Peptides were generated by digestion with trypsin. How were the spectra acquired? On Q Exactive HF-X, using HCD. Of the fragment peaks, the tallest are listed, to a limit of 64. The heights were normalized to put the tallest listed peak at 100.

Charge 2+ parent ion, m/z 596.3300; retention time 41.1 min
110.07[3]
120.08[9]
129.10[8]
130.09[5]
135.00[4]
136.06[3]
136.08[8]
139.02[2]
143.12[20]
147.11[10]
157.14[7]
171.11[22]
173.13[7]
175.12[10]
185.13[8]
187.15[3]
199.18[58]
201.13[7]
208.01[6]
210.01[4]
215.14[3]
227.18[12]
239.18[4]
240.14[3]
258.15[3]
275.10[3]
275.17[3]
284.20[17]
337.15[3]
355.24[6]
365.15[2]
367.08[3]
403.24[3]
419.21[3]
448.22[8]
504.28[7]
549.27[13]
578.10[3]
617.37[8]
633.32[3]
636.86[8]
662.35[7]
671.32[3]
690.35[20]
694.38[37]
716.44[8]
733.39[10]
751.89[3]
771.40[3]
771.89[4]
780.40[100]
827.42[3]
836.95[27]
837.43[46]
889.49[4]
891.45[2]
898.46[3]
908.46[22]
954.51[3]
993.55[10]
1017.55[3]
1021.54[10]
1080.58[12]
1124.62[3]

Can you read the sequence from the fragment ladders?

The precursor's neutral mass is 1190.645 Da, given m/z 596.3300 and charge 2+.

Series: y; read from: C-terminus; start: water plus a proton (19.018):
y1 147.11: +128.09 = K
y2 275.17: +128.06 = Q
y3 403.24: +128.07 = Q
y4 504.28: +101.04 = T
y5 633.32: +129.04 = E
y6 690.35: +57.03 = G
y8 908.46: +218.11 = a gap consistent with A + F
y9 1021.54: +113.08 = L/I
Beyond the last y ion, up to the whole peptide (MH+): 170.11 = a gap consistent with A + V, or G + L/I

From a start of one proton (1.007), the b ions read from the N-terminal end:
b2 171.11: +170.10 = a gap consistent with A + V, or G + L/I
b3 284.20: +113.09 = L/I
b4 355.24: +71.04 = A

Across the two ladders, b 355.24 to the complement of y 690.35: 147.07 = F

Putting the steps together: [gap 170.10]LAFGETQQK. This is not a full sequence. L is written for L/I.

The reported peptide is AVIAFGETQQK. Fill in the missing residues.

170.10 = AV (calculated 170.106)
The whole peptide comes to 1190.630 Da, against 1190.645 measured.

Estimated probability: 99%
Labelled peaks:
- 147.11: y1+
- 275.17: y2+
- 403.24: y3+
- 504.28: y4+
- 633.32: y5+
- 690.35: y6+
- 419.21: y7++
- 908.46: y8+
- 1021.54: y9+
- 171.11: b2+
- 284.20: b3+
- 355.24: b4+
- 129.10: y1-H2O+
- 130.09: y1-NH3+
- 258.15: y2-NH3+
- 143.12: a2+
- 120.08: immonium F
Probable co-eluting peptide: IIGDDRVQGVALTGSER (3+, m/z 596.00): y1+ 175.12, b2+ 227.18, y4+ 448.22, y5+ 549.27, y6+ 662.35, y7+ 733.39, y9+ 889.49, b9+ 954.51, y10+ 1017.55, b11+ 1124.62